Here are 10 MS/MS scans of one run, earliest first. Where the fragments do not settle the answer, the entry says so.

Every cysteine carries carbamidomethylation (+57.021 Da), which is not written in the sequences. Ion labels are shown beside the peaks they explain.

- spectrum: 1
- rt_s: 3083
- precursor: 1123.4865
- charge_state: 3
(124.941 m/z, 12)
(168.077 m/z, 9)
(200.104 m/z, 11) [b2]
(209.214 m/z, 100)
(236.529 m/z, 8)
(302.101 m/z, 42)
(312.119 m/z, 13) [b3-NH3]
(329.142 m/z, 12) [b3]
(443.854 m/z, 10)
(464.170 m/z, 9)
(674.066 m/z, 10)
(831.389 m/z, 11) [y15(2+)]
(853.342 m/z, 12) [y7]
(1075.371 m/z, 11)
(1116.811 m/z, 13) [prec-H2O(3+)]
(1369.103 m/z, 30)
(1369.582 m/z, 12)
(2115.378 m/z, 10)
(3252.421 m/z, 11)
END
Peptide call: QAESTNPSDETDSLDDPSPSKVNVTDNCESK with an M+2 precursor, probability 55%

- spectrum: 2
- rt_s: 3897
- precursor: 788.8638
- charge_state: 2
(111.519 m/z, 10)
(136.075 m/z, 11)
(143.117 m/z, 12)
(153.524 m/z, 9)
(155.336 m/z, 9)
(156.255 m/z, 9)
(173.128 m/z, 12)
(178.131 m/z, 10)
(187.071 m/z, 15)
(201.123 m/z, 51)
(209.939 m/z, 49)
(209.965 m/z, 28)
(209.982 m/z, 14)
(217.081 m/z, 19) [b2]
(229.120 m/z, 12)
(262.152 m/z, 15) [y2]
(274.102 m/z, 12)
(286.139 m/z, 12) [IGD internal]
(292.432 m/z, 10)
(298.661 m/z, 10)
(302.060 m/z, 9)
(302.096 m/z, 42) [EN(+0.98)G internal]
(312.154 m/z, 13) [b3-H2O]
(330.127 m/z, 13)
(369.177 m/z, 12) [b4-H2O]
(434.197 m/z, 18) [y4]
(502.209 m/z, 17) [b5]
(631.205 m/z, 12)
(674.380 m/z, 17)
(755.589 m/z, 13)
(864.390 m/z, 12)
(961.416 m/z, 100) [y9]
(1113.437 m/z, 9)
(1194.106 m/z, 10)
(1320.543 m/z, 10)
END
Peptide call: DTIGDLPSVEN(+0.98)GDSR with an M+1 precursor, probability 65%

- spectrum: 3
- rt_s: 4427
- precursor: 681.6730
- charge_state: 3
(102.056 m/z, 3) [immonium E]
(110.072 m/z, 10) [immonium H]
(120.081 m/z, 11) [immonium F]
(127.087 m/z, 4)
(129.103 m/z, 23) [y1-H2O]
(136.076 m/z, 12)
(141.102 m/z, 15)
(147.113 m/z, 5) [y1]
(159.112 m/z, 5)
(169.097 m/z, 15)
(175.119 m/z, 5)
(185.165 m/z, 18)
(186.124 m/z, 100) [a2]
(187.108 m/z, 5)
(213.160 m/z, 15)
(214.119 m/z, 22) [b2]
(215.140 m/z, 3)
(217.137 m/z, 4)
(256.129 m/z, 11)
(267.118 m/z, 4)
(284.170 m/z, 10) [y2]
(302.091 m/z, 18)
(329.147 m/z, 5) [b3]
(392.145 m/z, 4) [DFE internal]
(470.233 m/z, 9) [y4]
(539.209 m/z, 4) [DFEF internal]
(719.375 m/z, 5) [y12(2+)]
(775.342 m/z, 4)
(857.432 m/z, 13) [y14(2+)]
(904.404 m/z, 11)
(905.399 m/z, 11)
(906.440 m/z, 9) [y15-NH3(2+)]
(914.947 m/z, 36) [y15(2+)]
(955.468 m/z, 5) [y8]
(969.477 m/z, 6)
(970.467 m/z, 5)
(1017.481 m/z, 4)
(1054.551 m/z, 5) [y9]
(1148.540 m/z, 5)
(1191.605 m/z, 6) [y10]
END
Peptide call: NVDFEFVHVELKDGEHK with an M+1 precursor, probability 99%
From protein: Glutathione S-transferase F6 (GSTF6, P42760)

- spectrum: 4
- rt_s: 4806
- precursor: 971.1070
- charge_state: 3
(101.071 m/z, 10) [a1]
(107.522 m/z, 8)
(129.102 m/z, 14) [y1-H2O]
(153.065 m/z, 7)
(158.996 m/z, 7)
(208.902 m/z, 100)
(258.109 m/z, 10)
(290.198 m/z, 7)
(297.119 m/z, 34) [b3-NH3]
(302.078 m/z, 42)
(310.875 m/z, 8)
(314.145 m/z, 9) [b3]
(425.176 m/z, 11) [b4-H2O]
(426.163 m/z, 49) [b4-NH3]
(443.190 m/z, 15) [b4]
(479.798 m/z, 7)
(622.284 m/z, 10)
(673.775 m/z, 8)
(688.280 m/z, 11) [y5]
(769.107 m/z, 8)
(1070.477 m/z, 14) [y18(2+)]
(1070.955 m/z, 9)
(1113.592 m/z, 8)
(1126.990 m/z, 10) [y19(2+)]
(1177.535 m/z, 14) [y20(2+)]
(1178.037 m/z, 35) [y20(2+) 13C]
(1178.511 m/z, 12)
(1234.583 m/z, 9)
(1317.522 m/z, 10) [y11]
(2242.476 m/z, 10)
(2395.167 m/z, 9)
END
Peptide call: QGQEITISTDYDLKGDENTICMSYK with an M+2 precursor, probability 50% / QGQEITISTDYDLKGDEN(+0.98)TICMSYK with an M+1 precursor, probability 40%
Either deamidation, or the instrument picked a heavier isotope.
From protein: Pyruvate kinase (AXX17_At5g55530, A0A178UH02)

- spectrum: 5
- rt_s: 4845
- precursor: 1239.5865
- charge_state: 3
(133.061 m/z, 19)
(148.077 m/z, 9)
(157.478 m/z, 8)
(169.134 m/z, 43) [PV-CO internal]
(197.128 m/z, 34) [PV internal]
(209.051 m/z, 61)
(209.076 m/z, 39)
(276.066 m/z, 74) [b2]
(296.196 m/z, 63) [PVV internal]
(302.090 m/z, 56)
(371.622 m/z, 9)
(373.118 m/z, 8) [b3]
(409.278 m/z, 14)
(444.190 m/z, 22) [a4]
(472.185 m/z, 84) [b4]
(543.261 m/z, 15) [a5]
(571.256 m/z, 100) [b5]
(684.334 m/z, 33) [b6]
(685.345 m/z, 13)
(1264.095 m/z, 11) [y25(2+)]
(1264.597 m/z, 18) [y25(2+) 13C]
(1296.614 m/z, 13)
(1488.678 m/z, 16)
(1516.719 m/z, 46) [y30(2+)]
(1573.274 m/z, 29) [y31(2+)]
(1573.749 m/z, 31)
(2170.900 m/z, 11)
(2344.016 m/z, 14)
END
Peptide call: DCPVVIGGDYITTESGTGLVHTAPGHGQEDYATGLK with an M+1 precursor, probability 40% / DCPVVIGGDYITTESGTGLVHTAPGHGQ(+0.98)EDYATGLK, probability 15%
Either deamidation, or the instrument picked a heavier isotope.

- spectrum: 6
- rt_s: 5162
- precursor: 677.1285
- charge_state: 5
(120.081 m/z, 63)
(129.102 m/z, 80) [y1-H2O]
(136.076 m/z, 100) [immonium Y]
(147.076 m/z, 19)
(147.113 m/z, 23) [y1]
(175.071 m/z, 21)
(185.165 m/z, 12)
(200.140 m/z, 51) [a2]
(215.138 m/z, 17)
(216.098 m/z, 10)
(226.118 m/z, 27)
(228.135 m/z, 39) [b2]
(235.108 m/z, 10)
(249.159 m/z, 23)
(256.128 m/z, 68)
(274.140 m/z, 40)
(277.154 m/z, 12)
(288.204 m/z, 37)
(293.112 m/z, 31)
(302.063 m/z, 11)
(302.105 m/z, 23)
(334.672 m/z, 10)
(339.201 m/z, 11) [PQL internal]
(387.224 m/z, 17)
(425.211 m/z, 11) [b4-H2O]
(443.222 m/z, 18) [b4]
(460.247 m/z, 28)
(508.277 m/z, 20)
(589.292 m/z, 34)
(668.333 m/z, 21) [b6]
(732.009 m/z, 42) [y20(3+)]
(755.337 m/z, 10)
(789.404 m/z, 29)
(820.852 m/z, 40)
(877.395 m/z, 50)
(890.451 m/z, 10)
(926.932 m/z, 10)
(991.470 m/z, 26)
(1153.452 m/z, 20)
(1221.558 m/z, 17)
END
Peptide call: NLSQPQLYELYALTNHYGGM(+15.99)GSGHYTAHIK with an M+2 precursor, probability 45% / NLSQPQLYELYALTN(+0.98)HYGGM(+15.99)GSGHYTAHIK with an M+1 precursor, probability 15%
Either deamidation, or the instrument picked a heavier isotope.

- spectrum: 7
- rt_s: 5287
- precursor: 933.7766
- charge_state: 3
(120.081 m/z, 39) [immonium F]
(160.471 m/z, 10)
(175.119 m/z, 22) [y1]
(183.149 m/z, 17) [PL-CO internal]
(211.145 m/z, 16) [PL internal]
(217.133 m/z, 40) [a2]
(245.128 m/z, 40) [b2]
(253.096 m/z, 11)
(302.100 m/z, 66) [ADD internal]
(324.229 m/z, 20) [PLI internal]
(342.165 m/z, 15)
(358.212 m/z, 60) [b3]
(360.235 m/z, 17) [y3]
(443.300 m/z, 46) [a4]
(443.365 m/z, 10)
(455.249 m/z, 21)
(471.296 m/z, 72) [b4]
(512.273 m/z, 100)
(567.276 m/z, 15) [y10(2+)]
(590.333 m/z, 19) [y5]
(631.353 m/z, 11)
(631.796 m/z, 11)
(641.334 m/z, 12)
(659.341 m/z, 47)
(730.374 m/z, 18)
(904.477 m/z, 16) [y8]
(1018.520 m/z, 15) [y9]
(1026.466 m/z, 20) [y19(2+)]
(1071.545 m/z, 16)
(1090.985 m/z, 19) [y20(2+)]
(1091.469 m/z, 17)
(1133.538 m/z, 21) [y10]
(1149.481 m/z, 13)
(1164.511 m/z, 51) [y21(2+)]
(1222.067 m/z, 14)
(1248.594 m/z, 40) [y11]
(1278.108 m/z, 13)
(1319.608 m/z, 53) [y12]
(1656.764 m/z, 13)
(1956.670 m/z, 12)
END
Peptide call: FPLIFEEDSNSSLADDNSNITEGKR with an M+1 precursor, probability 99%

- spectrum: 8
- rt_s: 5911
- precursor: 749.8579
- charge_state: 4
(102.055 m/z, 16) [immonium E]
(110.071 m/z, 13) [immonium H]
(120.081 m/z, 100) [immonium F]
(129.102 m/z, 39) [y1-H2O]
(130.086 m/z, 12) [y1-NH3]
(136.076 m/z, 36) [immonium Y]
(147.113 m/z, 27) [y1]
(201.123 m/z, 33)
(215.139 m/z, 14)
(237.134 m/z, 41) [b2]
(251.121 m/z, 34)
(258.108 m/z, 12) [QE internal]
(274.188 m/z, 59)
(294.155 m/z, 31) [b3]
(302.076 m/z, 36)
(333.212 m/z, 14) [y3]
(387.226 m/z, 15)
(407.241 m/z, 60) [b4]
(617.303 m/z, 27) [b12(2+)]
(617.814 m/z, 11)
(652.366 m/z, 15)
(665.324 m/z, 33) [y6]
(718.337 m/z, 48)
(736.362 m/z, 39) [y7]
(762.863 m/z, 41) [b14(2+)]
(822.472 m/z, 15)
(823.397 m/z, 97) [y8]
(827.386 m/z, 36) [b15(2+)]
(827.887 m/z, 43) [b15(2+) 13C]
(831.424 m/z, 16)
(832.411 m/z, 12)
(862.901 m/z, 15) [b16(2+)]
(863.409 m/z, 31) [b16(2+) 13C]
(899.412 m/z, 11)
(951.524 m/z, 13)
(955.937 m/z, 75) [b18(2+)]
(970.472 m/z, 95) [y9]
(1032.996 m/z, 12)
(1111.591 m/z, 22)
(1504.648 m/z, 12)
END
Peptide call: VHGLPSYDGHAVYQEAADIFSASNMSVK with an M+3 precursor, probability 99%

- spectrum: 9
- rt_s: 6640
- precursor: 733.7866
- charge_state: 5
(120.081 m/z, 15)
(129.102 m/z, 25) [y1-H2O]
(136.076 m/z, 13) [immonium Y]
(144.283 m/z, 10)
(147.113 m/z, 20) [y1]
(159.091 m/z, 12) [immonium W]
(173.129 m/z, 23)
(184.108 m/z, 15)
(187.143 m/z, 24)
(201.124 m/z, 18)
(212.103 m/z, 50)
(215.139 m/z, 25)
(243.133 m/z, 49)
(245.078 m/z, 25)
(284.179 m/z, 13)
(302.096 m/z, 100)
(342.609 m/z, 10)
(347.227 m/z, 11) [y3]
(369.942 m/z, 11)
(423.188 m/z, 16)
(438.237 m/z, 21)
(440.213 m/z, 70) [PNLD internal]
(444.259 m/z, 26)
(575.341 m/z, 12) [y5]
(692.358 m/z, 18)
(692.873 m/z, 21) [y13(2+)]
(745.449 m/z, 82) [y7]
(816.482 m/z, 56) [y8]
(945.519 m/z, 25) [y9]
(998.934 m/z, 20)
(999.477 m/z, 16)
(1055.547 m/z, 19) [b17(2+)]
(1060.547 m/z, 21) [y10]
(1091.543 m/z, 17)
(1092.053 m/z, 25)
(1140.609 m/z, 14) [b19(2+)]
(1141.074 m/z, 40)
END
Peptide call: LKDWHEYPQWKPLSLSTAVPNLDEAGLDLLSK with an M+1 precursor, probability 85%

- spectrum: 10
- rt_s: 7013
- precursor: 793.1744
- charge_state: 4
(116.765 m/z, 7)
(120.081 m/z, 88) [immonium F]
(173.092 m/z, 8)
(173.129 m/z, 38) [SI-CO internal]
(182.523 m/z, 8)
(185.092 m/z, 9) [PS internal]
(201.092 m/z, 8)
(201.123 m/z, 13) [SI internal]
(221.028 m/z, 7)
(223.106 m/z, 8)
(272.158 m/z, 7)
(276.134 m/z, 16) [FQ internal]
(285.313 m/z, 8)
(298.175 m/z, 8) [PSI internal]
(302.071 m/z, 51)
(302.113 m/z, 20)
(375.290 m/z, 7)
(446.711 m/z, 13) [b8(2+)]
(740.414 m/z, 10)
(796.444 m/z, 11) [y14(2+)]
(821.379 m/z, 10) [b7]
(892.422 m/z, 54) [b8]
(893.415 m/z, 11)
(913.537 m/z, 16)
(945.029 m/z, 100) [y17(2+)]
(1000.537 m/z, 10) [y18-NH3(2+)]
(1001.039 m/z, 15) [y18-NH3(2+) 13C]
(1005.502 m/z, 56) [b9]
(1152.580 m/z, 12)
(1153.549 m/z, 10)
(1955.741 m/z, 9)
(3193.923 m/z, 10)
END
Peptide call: ERYSVGEALFQPSILGLEEHGIVEQLVR with an M+1 precursor, probability 90%

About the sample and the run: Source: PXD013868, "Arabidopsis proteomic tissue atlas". This one is from Arabidopsis thaliana. Sample conditions: strain: Columbia-0; genotype: wild type. The digest was prepared with trypsin. Acquired on Q Exactive HF with HCD.